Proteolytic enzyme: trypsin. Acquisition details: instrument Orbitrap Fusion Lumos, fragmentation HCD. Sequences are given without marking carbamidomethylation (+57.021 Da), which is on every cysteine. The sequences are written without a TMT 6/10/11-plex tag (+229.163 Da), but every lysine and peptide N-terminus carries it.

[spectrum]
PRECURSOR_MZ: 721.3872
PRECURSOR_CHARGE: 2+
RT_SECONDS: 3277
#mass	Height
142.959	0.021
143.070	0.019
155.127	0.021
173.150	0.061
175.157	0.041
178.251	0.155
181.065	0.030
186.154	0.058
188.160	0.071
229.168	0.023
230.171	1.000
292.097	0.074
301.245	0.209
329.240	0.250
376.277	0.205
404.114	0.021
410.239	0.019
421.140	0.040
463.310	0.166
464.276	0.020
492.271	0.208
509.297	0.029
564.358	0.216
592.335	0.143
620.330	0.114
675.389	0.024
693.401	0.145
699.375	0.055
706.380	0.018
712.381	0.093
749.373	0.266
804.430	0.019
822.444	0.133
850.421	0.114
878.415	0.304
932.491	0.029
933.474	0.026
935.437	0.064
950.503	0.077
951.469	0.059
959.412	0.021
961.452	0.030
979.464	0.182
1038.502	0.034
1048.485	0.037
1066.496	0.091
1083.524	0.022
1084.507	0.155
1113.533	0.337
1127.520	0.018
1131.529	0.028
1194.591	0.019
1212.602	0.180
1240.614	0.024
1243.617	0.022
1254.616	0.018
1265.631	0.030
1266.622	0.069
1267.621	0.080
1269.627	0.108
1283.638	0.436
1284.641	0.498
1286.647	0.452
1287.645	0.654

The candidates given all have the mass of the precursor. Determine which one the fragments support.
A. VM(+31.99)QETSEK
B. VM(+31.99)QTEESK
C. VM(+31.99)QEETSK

C, namely VM(+31.99)QEETSK. The b and y ions that match come to 11 for A, 11 for B and 14 for C.

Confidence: good, 90%
Assigned peaks: 376.277 [y1], 463.310 [y2], 564.358 [y3], 693.401 [y4], 822.444 [y5], 950.503 [y6], 1113.533 [y7], 329.240 [b1], 492.271 [b2], 620.330 [b3], 749.373 [b4], 878.415 [b5], 979.464 [b6], 1066.496 [b7], 675.389 [y4-H2O], 804.430 [y5-H2O], 932.491 [y6-H2O], 933.474 [y6-NH3], 961.452 [b6-H2O], 1048.485 [b7-H2O], 301.245 [a1], 464.276 [a2], 592.335 [a3], 850.421 [a5], 951.469 [a6], 1038.502 [a7], 712.381 [parent-H2O^2+], 292.097 [internal-M(+31.99)Q], 421.140 [internal-M(+31.99)QE], 230.171 [cleaved tag]